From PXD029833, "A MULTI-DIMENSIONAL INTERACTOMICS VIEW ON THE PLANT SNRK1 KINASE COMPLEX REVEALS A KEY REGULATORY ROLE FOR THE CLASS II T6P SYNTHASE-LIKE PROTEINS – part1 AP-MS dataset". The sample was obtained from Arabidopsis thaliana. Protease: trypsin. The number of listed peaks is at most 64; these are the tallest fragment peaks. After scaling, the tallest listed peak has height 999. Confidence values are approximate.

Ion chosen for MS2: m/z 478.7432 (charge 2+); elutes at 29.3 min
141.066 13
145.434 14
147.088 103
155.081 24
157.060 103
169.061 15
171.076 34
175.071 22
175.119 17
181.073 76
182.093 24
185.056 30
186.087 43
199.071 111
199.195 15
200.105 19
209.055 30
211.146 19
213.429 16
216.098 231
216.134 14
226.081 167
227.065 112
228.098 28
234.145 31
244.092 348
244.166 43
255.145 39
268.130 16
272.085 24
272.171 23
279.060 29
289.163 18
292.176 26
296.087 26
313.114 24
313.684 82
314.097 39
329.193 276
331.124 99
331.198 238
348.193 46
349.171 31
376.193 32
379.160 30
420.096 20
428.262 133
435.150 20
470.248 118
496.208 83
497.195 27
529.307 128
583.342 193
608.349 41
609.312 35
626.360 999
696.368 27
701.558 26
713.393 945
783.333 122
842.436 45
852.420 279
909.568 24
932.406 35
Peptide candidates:
  NESPTVGPR | 99%
Mods: none
Theoretical neutral mass: 955.4723 Da
Error: -0.5 ppm
Explained intensity: 63%
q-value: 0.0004
Protein's organism: Arabidopsis thaliana
Observed mass: 955.472 Da
Annotation: 155.081 [int(GP)] | 175.119 [y1+] | 216.098 [a2+] | 226.081 [b2-H2O+] | 227.065 [b2-NH3+] | 244.092 [b2+] | 255.145 [y2-NH3+] | 272.171 [y2+] | 313.114 [b3-H2O+] | 313.684 [y6++] | 314.097 [b3-NH3+] | 329.193 [y3+] | 331.124 [b3+] | 348.193 [y7-H2O++] | 428.262 [y4+] | 529.307 [y5+] | 608.349 [y6-H2O+] | 626.360 [y6+] | 696.368 [y7-NH3+] | 713.393 [y7+] | 842.436 [y8+]